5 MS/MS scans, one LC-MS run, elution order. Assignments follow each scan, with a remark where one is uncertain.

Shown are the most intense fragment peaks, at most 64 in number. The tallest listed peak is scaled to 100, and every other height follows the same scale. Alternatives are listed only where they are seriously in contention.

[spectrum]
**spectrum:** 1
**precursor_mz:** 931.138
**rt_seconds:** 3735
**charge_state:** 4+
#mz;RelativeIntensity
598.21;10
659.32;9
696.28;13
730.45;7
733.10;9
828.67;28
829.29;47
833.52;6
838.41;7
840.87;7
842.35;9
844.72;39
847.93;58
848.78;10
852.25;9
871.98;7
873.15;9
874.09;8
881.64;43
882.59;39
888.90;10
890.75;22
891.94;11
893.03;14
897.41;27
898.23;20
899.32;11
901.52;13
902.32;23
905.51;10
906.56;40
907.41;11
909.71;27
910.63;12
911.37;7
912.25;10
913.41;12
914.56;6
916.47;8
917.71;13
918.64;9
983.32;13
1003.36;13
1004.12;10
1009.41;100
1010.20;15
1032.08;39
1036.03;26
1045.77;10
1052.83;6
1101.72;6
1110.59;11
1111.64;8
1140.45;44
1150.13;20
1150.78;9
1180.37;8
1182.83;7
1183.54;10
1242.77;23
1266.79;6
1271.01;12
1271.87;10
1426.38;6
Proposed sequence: NST[Phospho]PSEPDSGQGPPAEEEEGEEEAAKEEAEAQGVR via the M+1 peak
Confidence: weak
Next best: NS[Phospho]TPSEPDSGQGPPAEEEEGEEEAAKEEAEAQGVR via the M+1 peak (very weak); NSTPS[Phospho]EPDSGQGPPAEEEEGEEEAAKEEAEAQGVR via the M+1 peak (very weak); NSTPSEPDS[Phospho]GQGPPAEEEEGEEEAAKEEAEAQGVR via the M+1 peak (very weak)
Too few site-determining ions to place the modification firmly.
Taxon: Mus musculus
Identified fragments for the first candidate:
659.32,y6
730.45,y7
916.47,y17(2+)
1045.77,y19(2+)
1242.77,y23(2+)
1271.01,y24(2+)
847.93,y24(3+)
909.71,y26(3+)
1009.41,y29(3+)
696.28,b6
1180.37,b11
598.21,b6-H3PO4
897.41,b9-H3PO4
871.98,b17-H2O(2+)
1182.83,b23-H3PO4(2+)
906.56,prec-H3PO4(4+)

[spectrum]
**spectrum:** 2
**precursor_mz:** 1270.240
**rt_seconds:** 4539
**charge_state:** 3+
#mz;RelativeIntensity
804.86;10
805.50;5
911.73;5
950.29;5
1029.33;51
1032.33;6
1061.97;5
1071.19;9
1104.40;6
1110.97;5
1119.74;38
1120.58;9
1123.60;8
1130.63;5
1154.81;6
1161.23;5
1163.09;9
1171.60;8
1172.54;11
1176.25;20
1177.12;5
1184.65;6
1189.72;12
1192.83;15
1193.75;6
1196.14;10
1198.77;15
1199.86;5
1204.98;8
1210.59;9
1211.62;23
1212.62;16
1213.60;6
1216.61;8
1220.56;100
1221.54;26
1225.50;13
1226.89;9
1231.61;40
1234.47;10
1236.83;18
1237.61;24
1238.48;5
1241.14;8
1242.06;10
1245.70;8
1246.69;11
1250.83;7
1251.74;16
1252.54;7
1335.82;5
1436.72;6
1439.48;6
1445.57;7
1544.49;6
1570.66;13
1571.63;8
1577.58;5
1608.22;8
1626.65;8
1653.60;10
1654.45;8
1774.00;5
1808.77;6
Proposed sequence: TLGSQSFNTSDSTMLT[Phospho]PPSS[Phospho]PPPPPPPNEEPATLR via the M+1 peak
Confidence: moderate
Next best: TLGSQSFNTSDSTMLT[Phospho]PPS[Phospho]SPPPPPPPNEEPATLR via the M+1 peak (very weak)
Too few site-determining ions to place the modification firmly.
Taxon: Mus musculus
Identified fragments for the first candidate:
1123.60,y10
1220.56,y11
804.86,y15(2+)
1029.33,y19(2+)
1119.74,y20(2+)
1176.25,y21(2+)
1335.82,y24(2+)
1436.72,y26(2+)
1225.50,b12
1570.66,b15
1626.65,b30(2+)
1192.83,y22-H3PO4(2+)
1439.48,b14-H2O
1653.60,b16-H3PO4
1245.70,b24-H3PO4(2+)
1221.54,y11+i
1571.63,b15+i
1654.45,b16-H3PO4+i

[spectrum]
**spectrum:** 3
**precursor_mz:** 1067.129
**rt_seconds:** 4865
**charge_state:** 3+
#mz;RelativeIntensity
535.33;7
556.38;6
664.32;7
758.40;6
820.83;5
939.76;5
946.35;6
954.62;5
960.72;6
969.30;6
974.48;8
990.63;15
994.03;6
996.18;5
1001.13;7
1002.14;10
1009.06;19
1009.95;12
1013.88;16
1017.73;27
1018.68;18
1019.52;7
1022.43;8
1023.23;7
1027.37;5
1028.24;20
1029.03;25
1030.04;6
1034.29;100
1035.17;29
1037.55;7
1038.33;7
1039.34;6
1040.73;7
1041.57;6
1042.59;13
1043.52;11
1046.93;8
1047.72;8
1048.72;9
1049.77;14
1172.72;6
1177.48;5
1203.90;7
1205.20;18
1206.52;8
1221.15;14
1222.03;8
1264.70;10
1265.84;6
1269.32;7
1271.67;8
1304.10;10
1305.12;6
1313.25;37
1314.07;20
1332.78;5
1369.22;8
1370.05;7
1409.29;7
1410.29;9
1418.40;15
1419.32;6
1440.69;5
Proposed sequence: YTVPLPSPVQDSENLS[Phospho]GESGSFYEGTDDK via the M+1 peak
Confidence: weak
Next best: YTVPLPSPVQDS[Phospho]ENLSGESGSFYEGTDDK via the M+1 peak (very weak); YTVPLPSPVQDSENLSGES[Phospho]GSFYEGTDDK via the M+1 peak (very weak); YTVPLPSPVQDSENLSGESGS[Phospho]FYEGTDDK via the M+1 peak (very weak)
Too few site-determining ions to place the modification firmly.
Taxon: Mus musculus
Identified fragments for the first candidate:
535.33,y5
664.32,y6
974.48,y8
1221.15,y22(2+)
1264.70,y23(2+)
1313.25,y24(2+)
1418.40,y26(2+)
758.40,b7
954.62,b9
1332.78,b24(2+)
1304.10,y24-H2O(2+)
1369.22,y26-H3PO4(2+)
556.38,b5-H2O
1034.29,prec-H3PO4(3+)

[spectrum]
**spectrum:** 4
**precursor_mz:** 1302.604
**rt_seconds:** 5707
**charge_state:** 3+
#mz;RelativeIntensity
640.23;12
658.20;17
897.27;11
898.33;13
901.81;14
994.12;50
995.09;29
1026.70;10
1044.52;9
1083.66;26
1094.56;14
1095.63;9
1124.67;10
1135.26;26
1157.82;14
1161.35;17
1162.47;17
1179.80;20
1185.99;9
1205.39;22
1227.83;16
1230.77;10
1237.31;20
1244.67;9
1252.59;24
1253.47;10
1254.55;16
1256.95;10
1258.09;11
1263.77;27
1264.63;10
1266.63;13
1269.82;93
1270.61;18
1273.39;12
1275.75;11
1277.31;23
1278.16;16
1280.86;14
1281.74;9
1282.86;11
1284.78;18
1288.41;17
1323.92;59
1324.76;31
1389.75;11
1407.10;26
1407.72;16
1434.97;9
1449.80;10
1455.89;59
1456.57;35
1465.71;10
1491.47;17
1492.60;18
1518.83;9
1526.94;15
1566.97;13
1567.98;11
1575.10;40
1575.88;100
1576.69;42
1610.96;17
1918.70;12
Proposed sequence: SDS[Phospho]DEAAPAAPSPPPS[Phospho]PLAPSPSTNPLVDVELESFKK via the M+1 peak
Confidence: weak
Next best: S[Phospho]DSDEAAPAAPSPPPS[Phospho]PLAPSPSTNPLVDVELESFKK via the M+1 peak (very weak)
Too few site-determining ions to place the modification firmly.
Identified fragments for the first candidate:
1094.56,y9
994.12,y18(2+)
1266.63,y23(2+)
1455.89,y27(2+)
1491.47,y28(2+)
1526.94,y29(2+)
1575.10,y30(2+)
1610.96,y31(2+)
1273.39,y36(3+)
1918.70,b19
658.20,b7-H3PO4
897.27,b10-H3PO4
1161.35,b12-H2O
1407.10,y26(2+) or y27-H3PO4(2+)
1269.82,prec-H3PO4(3+)
1095.63,y9+i

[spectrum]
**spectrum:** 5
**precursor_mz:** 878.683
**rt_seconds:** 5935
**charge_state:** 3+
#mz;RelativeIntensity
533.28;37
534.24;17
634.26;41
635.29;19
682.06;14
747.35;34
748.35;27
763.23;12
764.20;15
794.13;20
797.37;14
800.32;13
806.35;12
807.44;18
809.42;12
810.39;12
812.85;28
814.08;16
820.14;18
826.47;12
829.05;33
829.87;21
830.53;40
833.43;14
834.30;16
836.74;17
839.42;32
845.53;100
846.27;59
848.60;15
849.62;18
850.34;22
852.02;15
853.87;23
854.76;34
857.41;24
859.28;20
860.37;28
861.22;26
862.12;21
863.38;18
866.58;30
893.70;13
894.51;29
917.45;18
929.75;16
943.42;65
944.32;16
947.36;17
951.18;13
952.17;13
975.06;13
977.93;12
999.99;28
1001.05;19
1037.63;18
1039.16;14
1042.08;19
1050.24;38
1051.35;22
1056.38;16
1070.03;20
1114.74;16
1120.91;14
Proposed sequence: YVEDT[Phospho]DGSS[Phospho]PEDLM[Oxidation]AVLTGAEEK via the M+2 peak
Confidence: weak
Next best: YVEDTDGS[Phospho]S[Phospho]PEDLM[Oxidation]AVLTGAEEK via the M+2 peak (weak); Y[Phospho]VEDTDGSS[Phospho]PEDLM[Oxidation]AVLTGAEEK via the M+2 peak (very weak)
Too few site-determining ions to place the modification firmly.
Taxon: Mus musculus
Identified fragments for the first candidate:
533.28,y5
634.26,y6
747.35,y7
846.27,y8
917.45,y9
1120.91,y20(2+)
860.37,b7
947.36,b8
943.42,b16(2+)
999.99,b17(2+)
1050.24,b18(2+)
866.58,y17-H3PO4(2+)
809.42,b14-H3PO4(2+)
845.53,prec-H3PO4(3+)
534.24,y5+i
635.29,y6+i

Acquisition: Sample from Mus musculus. Recorded for this sample: material: hippocampus; time: 9 months of age; extract: TiO2-enriched phosphopeptides. Proteins were digested with trypsin. Spectra were acquired by CID fragmentation; the instrument was LTQ Orbitrap Elite. Expect fragment mass errors of up to 0.5 m/z.